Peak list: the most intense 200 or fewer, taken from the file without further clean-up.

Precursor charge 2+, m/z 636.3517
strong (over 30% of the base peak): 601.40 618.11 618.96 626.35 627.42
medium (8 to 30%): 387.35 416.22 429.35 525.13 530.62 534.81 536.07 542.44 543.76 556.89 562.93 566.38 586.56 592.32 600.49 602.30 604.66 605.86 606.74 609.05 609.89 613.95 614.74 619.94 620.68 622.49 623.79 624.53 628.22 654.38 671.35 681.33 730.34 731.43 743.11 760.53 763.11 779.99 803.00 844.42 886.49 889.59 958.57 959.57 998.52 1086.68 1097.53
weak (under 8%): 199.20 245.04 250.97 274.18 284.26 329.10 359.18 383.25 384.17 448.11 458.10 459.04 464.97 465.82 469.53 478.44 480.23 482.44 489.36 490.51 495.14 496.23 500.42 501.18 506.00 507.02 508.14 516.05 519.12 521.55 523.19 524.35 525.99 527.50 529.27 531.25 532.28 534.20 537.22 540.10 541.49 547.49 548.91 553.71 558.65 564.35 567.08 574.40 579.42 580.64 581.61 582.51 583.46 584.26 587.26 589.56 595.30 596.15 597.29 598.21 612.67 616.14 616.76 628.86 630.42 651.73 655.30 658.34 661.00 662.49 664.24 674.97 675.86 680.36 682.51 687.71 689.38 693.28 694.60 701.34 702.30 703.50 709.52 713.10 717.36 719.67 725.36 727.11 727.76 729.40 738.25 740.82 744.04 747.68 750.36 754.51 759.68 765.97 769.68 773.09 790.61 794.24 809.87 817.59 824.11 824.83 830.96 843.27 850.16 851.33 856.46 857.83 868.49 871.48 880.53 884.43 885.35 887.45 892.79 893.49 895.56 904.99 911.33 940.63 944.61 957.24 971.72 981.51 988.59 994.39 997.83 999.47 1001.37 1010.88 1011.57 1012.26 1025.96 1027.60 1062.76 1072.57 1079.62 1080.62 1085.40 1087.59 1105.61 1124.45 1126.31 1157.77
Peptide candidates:
* ANQDLETLLVR 99%
Mass error: +0.6 ppm | Bond coverage: 9 of 10 | Protein match: protein-disulfide reductase (KP509_32G016200, A0A8T2QR32) | Residues: 185-195 | Precursor neutral mass: 1270.689 Da | Residues whose order the peaks leave open: A1-N2
Peak labels: 274.18 [y2] | 387.35 [y3] | 500.42 [y4] | 601.40 [y5] | 730.34 [y6] | 958.57 [y8] | 1086.68 [y9] | 429.35 [b4] | 542.44 [b5] | 671.35 [b6] | 885.35 [b8] | 998.52 [b9] | 1097.53 [b10] | 627.42 [precursor-H2O++] | 602.30 [y5 isotope] | 731.43 [y6 isotope] | 999.47 [b9 isotope] | 1087.59 [y9 isotope]

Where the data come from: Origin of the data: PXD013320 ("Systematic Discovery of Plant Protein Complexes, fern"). Sample organism: Ceratopteris richardii. Conditions of this sample: run type: fraction series; material: frond extract; extract: native extract, size exclusion chromatography. The peptides come from proteins digested with trypsin. Recorded on Orbitrap Fusion. MS2 resolution: low (0.5 m/z tolerance).